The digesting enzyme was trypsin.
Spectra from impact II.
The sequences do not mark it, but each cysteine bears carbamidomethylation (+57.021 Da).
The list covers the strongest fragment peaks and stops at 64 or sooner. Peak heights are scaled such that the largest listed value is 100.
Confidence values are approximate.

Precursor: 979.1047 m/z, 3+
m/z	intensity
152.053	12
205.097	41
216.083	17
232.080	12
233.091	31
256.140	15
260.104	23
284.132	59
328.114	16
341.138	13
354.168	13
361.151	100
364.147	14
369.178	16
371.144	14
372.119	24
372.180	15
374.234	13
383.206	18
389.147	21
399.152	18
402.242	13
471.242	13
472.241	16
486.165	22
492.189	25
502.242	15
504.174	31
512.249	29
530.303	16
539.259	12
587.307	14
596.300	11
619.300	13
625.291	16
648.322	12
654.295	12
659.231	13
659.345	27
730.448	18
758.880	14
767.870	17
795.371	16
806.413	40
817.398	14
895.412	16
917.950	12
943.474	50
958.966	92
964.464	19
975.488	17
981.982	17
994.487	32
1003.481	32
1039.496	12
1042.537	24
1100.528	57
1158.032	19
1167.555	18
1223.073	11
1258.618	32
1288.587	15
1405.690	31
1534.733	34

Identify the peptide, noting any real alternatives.
TMQMEDPDAPWVEFSEVHFEQAGVR - very strong, 99%

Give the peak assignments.
b3+ = 361.151 | y16++ = 958.966 | y19++ = 1100.528 | y8+ = 943.474 | a2+ = 205.097 | y7+ = 806.413 | y13+ = 1534.733 | y17++ = 994.487 | y11+ = 1258.618 | internal-QMED = 504.174 | y12+ = 1405.690 | b2+ = 233.091 | internal-PWVE = 512.249 | y6+ = 659.345 | b4+ = 492.189 | y9+ = 1042.537 | internal-MQ = 260.104 | internal-QME = 389.147 | y20++ = 1158.032 | internal-DPDA = 399.152 | internal-PWV = 383.206 | y13++ = 767.870 | y5+ = 530.303 | internal-DPD = 328.114 | y8++ = 472.241 | internal-EFS = 364.147 | y14++ = 817.398 | y4+ = 402.242